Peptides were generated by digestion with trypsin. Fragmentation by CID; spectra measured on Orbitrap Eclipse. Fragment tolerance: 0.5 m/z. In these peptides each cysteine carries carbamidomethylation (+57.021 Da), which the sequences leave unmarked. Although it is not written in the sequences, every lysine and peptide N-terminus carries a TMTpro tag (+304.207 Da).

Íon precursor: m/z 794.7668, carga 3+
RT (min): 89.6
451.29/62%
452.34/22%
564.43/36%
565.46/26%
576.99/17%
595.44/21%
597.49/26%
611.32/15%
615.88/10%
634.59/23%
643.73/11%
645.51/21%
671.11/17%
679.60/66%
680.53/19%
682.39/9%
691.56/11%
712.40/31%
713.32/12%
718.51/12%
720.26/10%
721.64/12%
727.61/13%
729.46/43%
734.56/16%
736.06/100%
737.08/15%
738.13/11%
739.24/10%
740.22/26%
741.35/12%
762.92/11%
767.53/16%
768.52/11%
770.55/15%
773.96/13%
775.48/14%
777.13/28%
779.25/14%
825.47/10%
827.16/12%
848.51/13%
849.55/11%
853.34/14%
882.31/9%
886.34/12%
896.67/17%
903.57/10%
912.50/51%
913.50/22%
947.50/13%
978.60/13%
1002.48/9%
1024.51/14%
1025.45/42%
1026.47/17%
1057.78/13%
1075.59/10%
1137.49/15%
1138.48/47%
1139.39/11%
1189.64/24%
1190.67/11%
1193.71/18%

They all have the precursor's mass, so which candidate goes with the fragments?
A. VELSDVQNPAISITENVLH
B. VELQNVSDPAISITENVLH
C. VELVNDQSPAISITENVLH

VELSDVQNPAISITENVLH, option A.

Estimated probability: 99%
Peak identities: 597.49 y11++; 611.32 y5; 679.60 b10++; 712.40 y6; 713.32 y6 13C; 718.51 y13++; 736.06 b11++; 825.47 y7; 827.16 b13-H2O++; 848.51 b5; 912.50 y8; 913.50 y8 13C; 947.50 b6; 1025.45 y9; 1026.47 y9 13C; 1057.78 b17++; 1075.59 b7; 1189.64 b8; 1190.67 b8 13C; 1193.71 y11